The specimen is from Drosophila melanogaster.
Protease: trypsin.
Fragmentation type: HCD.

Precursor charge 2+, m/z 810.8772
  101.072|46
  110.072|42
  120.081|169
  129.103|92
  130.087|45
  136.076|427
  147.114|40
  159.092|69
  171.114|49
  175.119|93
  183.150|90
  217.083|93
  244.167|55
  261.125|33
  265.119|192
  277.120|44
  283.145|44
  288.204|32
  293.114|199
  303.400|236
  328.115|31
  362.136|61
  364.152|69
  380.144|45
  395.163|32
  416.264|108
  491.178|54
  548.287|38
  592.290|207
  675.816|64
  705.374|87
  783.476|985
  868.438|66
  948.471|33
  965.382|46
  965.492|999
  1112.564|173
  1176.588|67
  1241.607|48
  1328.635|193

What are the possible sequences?
1) YESEFPYISLC(+57.02)GR (99%)

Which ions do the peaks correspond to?
- 120.081: imm(F)
- 136.076: imm(Y)
- 175.119: y1
- 217.083: int(ES)
- 261.125: int(PY)
- 265.119: a2
- 277.120: int(EF)
- 293.114: b2
- 362.136: b3-H2O
- 364.152: int(SEF)
- 380.144: b3
- 491.178: b4-H2O
- 592.290: y5
- 705.374: y6
- 868.438: y7
- 948.471: y8-NH3
- 965.492: y8
- 1112.564: y9
- 1241.607: y10
- 1328.635: y11

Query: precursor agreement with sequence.
Expected m/z 810.8718; deviation +6.7 ppm.